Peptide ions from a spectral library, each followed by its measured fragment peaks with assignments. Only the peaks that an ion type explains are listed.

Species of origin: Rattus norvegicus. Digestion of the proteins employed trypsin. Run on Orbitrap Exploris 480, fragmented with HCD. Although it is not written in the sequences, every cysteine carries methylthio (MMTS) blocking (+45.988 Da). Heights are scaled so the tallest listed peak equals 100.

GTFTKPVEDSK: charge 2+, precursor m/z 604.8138
120.081 42 immonium F
129.102 62 y1-H2O
130.086 11 y1-NH3
131.082 8 a2
147.113 24 y1
159.076 11 b2
169.133 17 PV-CO internal
197.129 11 PV internal
216.134 7 y2-H2O
221.128 8 TF-CO internal
230.150 30 TK internal
234.145 70 y2
249.123 8 TF internal
288.134 22 b3-H2O
349.172 10 y3
389.181 9 b4-H2O
407.192 24 b4
441.197 11 PVED internal
478.216 7 y4
517.274 9 b5-H2O
525.778 23 y9++
595.808 37 parent-H2O++
656.321 8 y6-H2O
674.335 100 y6
802.429 24 y7
903.474 31 y8
975.477 25 b9
1050.549 13 y9
Estimated probability: 99%

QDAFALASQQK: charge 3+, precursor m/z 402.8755
120.081 100 immonium F
129.102 50 y1-H2O
130.086 15 y1-NH3
147.113 30 y1
159.076 24 AS internal
216.098 10 a2
219.112 11 AF internal
244.093 12 b2
257.161 10 y2-H2O
258.144 15 y2-NH3
275.171 12 y2
315.129 21 b3
334.139 14 DAF internal
385.220 15 y3-H2O
405.177 12 DAFA internal
444.188 10 b4-H2O
445.173 14 b4-NH3
462.197 16 b4
490.262 52 y4
515.223 11 b5-H2O
533.235 23 b5
543.291 15 y5-H2O
561.299 69 y5
Estimated probability: 99%

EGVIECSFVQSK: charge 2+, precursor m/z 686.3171
120.081 68 immonium F
129.102 42 y1-H2O
147.113 53 y1
187.071 58 b2
286.140 63 b3
695.376 27 y6
844.369 80 y7
973.410 100 y8
1086.496 65 y9
Estimated probability: 99%